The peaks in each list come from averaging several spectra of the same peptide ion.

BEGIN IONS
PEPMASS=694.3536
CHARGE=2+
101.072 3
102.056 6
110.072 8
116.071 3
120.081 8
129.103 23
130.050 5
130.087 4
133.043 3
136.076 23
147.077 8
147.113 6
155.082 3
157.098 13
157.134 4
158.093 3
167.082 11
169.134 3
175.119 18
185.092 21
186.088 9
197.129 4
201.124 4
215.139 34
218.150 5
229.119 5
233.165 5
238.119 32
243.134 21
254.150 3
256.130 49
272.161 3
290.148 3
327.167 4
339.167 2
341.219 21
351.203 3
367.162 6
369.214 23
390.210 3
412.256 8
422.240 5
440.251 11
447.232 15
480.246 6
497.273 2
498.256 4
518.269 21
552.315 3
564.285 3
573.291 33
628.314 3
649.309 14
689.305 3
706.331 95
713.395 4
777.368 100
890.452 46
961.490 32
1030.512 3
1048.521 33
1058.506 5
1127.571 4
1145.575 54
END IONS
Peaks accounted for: y1 +R at 175.119, y3 +SQ at 390.210, y4 +G at 447.232, y5 +A at 518.269, y6 +M at 649.309, y7 +G at 706.331, y8 +A at 777.368, y9 +L at 890.452, y10 +A at 961.490, y11 +S at 1048.521, y12 +P at 1145.575, y12^2 at 573.291, b2 +LE at 243.134, b5 +PSA at 498.256, y1-NH3 at 158.093, y7-NH3 at 689.305, y11-H2O at 1030.512, y12-H2O at 1127.571, y12-H2O^2 at 564.285, b5-H2O at 480.246, a2 at 215.139, internal-PS-CO at 157.098, internal-PS-H2O at 167.082, internal-PS at 185.092, internal-PSA-H2O at 238.119, internal-SAL-H2O at 254.150, internal-PSA at 256.130, internal-SAL at 272.161, internal-PSAL at 369.214, internal-PSALA at 440.251, internal-PSALAG at 497.273, Q immonium at 101.072, E immonium at 102.056
Likeliest peptide: LEPSALAGMAGSQR
Match confidence: 0.99
Other candidates: nothing close
Mods: none; Calculated mass: 1386.6925 Da; Matched intensity: 78%

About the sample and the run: The sample derives from Escherichia coli. Ions fragmented via HCD.